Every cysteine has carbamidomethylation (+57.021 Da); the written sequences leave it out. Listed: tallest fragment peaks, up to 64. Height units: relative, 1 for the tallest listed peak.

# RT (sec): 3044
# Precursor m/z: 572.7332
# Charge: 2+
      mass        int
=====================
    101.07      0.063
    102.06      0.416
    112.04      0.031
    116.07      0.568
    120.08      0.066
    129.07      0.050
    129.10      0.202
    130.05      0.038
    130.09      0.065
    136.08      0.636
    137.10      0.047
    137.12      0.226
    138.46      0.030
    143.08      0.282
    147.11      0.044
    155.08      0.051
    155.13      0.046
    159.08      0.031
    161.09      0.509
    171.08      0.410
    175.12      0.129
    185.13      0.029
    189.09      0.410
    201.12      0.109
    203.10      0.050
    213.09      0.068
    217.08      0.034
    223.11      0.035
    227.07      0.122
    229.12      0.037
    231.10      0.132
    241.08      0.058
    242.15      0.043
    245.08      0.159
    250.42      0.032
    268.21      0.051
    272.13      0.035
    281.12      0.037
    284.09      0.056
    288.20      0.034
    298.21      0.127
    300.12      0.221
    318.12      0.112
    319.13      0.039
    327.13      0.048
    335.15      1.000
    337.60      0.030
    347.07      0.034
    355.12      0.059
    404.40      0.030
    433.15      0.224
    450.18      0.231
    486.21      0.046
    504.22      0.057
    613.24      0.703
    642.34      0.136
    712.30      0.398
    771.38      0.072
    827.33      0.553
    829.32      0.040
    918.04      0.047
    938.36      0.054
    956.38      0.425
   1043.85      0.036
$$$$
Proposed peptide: STEDVYDCR
Estimated confidence: 99%
Modifications: only the fixed ones; Chemical formula: C45H69N13O20S; Measured neutral mass: 1143.452 Da; Order not fixed by the main ion series: S1-T2
Ion assignments:
  335.15 y2
  613.24 y4
  136.08 Imm-Y
  827.33 y6
  161.09 a2
  956.38 y7
  102.06 Imm-E
  171.08 b2-H2O
  189.09 b2
  712.30 y5
  450.18 y3
  433.15 b4
  300.12 b3-H2O
  245.08 internal ED
  231.10 internal TE
  175.12 y1
  227.07 internal ED-H2O
  318.12 y2-NH3
  213.09 internal TE-H2O
  938.36 y7-H2O
  203.10 internal TE-CO
  217.08 internal ED-CO

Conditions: The sample is from Homo sapiens. Recorded for this sample: material: formalin-fixed paraffin-embedded tumor tissue; clinical group: diffuse large B-cell lymphoma; mixed: patient tumor and super-SILAC cell line standard; extract: tryptic peptides, strong anion exchange fractionation. Fragmented using HCD.